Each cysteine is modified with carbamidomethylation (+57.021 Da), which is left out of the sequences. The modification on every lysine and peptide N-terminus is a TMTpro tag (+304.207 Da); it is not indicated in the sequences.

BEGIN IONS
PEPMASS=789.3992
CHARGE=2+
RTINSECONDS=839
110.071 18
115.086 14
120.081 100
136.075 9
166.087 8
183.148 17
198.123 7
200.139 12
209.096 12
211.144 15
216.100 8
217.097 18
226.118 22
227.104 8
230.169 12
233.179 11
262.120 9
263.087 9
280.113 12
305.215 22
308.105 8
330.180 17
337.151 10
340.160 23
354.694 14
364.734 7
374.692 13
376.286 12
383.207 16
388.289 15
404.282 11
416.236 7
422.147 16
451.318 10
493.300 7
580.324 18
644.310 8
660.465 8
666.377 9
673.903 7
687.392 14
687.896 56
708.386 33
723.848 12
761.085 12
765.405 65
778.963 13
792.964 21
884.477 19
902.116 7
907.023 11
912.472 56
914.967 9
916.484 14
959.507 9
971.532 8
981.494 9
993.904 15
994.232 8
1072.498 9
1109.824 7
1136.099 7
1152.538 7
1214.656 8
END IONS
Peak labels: {"b2 +ST": 493.300, "b3 +S": 580.324, "b4 +Q": 708.386, "b5 +G": 765.405, "b6 +F": 912.472, "b7 +C": 1072.498, "a6": 884.477, "int CFN": 422.147, "immonium F": 120.081, "intact tag": 305.215}
Sequences that fit:
- STSQGFCFNIL - 99%
Modified residues: only the fixed ones
Chemical formula: C64[13C]7H109N15[15N]2O21S
Monoisotopic mass: 1576.7880 Da
Error: -2.6 ppm
Share of listed intensity explained: 34%
Cleavages seen: 6 of 10
Protein's organism: Homo sapiens
Observed mass: 1576.784 Da
Peptide ends: one end was not made by the enzyme
Stretches of unproven order: S1-T2, F8-L11

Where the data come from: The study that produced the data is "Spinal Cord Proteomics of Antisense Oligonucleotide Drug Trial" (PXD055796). Source species: Homo sapiens. Sample conditions: run type: fraction series; material: spinal cord tissue; extract: high-pH reversed-phase peptide fraction; fraction: 05. The proteins underwent trypsin digestion. Instrument = Orbitrap Astral; fragmentation = HCD.